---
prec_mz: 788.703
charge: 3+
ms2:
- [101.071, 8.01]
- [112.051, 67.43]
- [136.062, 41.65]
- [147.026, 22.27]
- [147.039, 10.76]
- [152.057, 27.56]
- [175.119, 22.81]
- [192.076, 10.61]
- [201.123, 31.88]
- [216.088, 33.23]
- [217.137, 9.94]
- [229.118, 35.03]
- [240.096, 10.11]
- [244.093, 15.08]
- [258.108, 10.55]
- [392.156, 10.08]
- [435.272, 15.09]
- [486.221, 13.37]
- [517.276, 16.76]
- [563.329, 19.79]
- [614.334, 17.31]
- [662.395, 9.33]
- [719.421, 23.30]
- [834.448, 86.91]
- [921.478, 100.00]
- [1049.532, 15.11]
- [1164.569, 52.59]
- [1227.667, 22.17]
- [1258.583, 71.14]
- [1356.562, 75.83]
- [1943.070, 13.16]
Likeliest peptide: DLEQQTQEDIDQSN[+0.9840]GVQFIR (99%)
Formula: C98H154N28O40
Bond coverage: 11 of 19
Source protein: Coronin (A0A913Y1F7)
Organism: Exaiptasia diaphana
Residues whose order the peaks leave open: D1-L2, E3-Q4, Q5-I10, F18-I19
Peak identities: 101.071 -> Imm-Q, 175.119 -> y1, 201.123 -> a2, 229.118 -> b2, 240.096 -> int. EQ-18, 244.093 -> int. DQ, 258.108 -> int. EQ, 435.272 -> y3, 486.221 -> b4, 563.329 -> y4, 662.395 -> y5, 719.421 -> y6, 834.448 -> y7, 921.478 -> y8, 1049.532 -> y9, 1164.569 -> y10

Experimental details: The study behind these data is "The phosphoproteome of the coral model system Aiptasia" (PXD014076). The sample analysed here came from Exaiptasia diaphana. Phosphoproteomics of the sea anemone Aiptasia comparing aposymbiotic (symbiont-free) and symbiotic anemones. The proteins had been digested by trypsin. Fragment peaks have been charge-reduced to 1+ wherever their charge could be determined.